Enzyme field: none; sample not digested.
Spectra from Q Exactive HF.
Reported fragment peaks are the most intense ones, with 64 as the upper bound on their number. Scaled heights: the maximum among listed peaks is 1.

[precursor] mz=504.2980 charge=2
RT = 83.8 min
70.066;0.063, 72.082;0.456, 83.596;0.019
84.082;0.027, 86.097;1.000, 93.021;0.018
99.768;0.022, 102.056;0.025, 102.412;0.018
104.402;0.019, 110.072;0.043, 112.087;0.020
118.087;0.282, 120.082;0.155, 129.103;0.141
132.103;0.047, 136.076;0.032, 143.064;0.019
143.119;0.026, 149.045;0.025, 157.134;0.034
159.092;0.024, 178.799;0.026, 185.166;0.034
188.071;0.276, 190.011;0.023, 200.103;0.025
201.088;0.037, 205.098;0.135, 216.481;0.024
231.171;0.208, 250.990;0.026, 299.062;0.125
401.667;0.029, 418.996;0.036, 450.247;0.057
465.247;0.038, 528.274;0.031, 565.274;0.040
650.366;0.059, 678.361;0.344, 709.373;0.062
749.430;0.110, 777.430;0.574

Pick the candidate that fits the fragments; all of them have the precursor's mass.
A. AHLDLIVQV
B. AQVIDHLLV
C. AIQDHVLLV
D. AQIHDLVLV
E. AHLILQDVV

Option: D; peptide: AQIHDLVLV. Count the b and y ions that match: 1 for A, 4 for B, 4 for C, 7 for D and 1 for E.

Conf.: very high, 99%
Explained peaks:
- Imm-V, 72.082
- Imm-L/I, 86.097
- Imm-H, 110.072
- y1+, 118.087
- b2+, 200.103
- y2+, 231.171
- b4+, 450.247
- internal HDLV, 465.247
- b5+, 565.274
- a6+, 650.366
- b6+, 678.361
- a7+, 749.430
- b7+, 777.430